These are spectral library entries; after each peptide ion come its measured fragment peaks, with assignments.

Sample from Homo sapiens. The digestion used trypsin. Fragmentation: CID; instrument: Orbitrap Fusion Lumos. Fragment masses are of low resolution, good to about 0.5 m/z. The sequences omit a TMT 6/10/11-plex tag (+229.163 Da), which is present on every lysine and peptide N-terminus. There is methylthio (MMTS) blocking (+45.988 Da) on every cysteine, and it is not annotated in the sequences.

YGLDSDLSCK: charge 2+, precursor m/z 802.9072
<peaks>
ion 365.43: 3
ion 376.34: 3 y1
ion 393.36: 5
ion 450.23: 2 b2
ion 520.33: 2
ion 525.26: 3 y2
ion 535.42: 3 a3
ion 556.65: 2
ion 563.27: 3 b3
ion 580.27: 2
ion 612.32: 6 y3
ion 627.00: 3
ion 677.12: 2
ion 678.31: 27 b4
ion 679.03: 2
ion 682.92: 2
ion 701.52: 2
ion 702.51: 4
ion 721.87: 2
ion 723.12: 2
ion 725.52: 25 y4
ion 726.73: 2
ion 732.00: 4
ion 733.25: 3
ion 739.26: 2
ion 743.66: 3
ion 762.89: 7
ion 765.18: 5
ion 770.93: 4
ion 778.81: 4
ion 781.89: 100
ion 783.10: 3
ion 783.76: 2
ion 784.92: 3
ion 787.84: 4
ion 788.57: 3
ion 791.30: 2
ion 793.82: 10 parent-H2O 2+
ion 837.92: 3
ion 852.57: 2
ion 880.34: 19 b6
ion 889.76: 2
ion 900.12: 4
ion 927.39: 19 y6
ion 929.23: 3
ion 944.43: 2
ion 946.22: 2
ion 953.45: 3
ion 961.54: 2
ion 962.30: 2
ion 979.42: 2
ion 985.80: 2
ion 993.13: 2
ion 993.90: 4
ion 1015.88: 2
ion 1042.44: 4 y7
ion 1080.46: 3 b8
ion 1160.65: 2
ion 1212.52: 5 y9
ion 1375.65: 4
ion 1447.67: 10
ion 1448.70: 7
ion 1449.62: 2
ion 1450.89: 7
</peaks>
Probability correct: 99%

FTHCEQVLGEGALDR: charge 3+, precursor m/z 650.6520
<peaks>
ion 376.58: 6
ion 383.01: 4
ion 433.27: 4
ion 447.30: 11 b5 2+
ion 455.78: 4
ion 474.37: 4 y4
ion 490.23: 4
ion 497.22: 7
ion 502.34: 4
ion 511.25: 83 b6 2+
ion 511.96: 11
ion 520.16: 3
ion 529.81: 4
ion 531.34: 19 y5
ion 537.66: 3
ion 546.79: 22
ion 551.62: 4
ion 552.47: 6
ion 560.19: 4
ion 560.83: 100 b7 2+
ion 561.76: 7
ion 577.64: 4
ion 587.09: 4
ion 601.30: 3
ion 603.35: 7
ion 608.58: 6
ion 614.70: 4
ion 615.39: 7 b3
ion 616.09: 3
ion 617.37: 33 b8 2+
ion 618.32: 5
ion 626.59: 5
ion 627.54: 3
ion 629.67: 4
ion 630.39: 3
ion 632.62: 10
ion 634.70: 14
ion 636.56: 3
ion 638.41: 4
ion 639.02: 3
ion 640.10: 4
ion 641.63: 11
ion 644.72: 4
ion 660.32: 7 y6
ion 696.10: 7
ion 699.22: 3
ion 701.36: 3
ion 710.40: 12 b10 2+
ion 717.32: 67 y7
ion 718.41: 5 y7 isotope
ion 738.64: 7
ion 741.83: 5
ion 752.90: 3
ion 754.74: 3
ion 774.42: 5 b12 2+
ion 779.31: 3
ion 819.29: 4
ion 830.41: 52 y8
ion 831.38: 6 y8 isotope
ion 832.88: 3
ion 883.53: 3
ion 893.40: 5 b5
ion 929.57: 14 y9
ion 1057.75: 3
</peaks>
Probability correct: 99%